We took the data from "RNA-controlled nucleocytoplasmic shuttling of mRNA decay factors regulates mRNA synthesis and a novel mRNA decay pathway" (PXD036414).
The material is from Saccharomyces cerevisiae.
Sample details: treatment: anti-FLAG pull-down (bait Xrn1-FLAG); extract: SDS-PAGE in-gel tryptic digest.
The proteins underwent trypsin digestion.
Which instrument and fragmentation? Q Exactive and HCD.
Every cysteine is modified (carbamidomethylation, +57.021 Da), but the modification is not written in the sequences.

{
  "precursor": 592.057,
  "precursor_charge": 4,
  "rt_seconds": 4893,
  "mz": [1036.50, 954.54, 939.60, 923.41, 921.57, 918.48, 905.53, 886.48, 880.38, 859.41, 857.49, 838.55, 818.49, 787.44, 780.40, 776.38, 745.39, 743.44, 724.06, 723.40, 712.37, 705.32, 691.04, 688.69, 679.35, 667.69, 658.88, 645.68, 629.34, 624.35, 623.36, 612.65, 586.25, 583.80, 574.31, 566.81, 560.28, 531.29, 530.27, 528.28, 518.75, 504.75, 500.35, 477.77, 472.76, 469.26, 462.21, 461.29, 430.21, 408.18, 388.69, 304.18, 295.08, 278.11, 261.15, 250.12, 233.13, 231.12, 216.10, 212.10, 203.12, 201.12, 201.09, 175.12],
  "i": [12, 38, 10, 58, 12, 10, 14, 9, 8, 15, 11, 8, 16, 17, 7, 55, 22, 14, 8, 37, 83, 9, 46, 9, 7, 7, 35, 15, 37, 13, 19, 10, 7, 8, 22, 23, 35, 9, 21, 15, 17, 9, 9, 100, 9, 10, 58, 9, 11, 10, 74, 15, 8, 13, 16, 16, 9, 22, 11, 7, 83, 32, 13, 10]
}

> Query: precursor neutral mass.
The value is 2364.199 Da, the product of (m/z − 1.00728) and 4.

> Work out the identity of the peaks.
175.12 [y1 +R] | 531.29 [y9²⁺] | 566.81 [y10²⁺ +A] | 623.36 [y11²⁺ +L] | 658.88 [y12²⁺ +A] | 723.40 [y13²⁺ +E] | 787.44 [y14²⁺ +K] | 574.31 [y15³⁺ +M[Oxidation]] | 918.48 [y16²⁺ +D] | 612.65 [y16³⁺] | 645.68 [y17³⁺ +V] | 688.69 [y18³⁺ +E] | 712.37 [y19³⁺ +A] | 745.39 [y20³⁺ +V] | 231.12 [b2 +MV] | 886.48 [y16-CH4SO²⁺] | 203.12 [a2] | 216.10 [int(ASG)]

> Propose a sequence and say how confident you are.
MVAEVDM[Oxidation]KEALASGQFRPLTR
Probability: 0.99

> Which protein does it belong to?
Elongation factor 3A (YEF3, P16521), residues 852 to 872.

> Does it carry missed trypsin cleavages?
The number of missed sites is 1: after K8.

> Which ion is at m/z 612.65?
m/z: 612.65 | Ion: y16³⁺ | Description: the last 16 residues (DMKEALASGQFRPLTR), charge 3+